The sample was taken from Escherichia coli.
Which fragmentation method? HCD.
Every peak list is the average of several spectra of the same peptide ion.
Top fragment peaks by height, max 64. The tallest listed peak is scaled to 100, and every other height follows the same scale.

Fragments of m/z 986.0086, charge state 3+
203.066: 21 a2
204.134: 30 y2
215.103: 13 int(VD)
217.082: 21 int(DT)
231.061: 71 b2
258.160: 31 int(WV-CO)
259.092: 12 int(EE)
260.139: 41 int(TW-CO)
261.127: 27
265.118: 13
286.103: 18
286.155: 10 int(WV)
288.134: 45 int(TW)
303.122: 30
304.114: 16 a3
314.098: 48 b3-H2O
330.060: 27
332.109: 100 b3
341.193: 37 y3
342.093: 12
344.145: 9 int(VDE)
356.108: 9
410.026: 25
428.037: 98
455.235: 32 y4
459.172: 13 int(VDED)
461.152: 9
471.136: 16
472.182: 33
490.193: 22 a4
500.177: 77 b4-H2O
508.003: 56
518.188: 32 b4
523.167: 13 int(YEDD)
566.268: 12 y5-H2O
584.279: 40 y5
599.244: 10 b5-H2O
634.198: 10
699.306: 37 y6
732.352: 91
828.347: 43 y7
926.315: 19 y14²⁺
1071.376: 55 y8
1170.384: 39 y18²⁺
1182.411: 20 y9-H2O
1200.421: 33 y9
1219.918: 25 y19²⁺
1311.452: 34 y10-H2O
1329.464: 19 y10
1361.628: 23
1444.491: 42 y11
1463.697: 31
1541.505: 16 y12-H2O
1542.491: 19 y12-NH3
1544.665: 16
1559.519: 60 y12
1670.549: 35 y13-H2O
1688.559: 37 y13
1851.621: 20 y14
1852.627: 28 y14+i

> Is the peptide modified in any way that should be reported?
Yes. Modification(s): phosphorylation on Y16.

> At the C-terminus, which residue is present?
K, that is, lysine.

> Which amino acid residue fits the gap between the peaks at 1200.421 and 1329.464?
Here the gap is 129.043, a match for glutamate (E) with its residue mass of 129.043.

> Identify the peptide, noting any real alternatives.
DDTWVDEDEYEDDEEY(ph)EDENHGK (confidence 99%)

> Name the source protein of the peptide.
DNA translocase FtsK (ftsK, P46889), residues 208 to 230.

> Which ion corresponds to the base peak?
The signal at m/z 332.109 is annotated b3: the first 3 residues (DDT), charge 1+.

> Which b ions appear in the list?
b2, b3 and b4.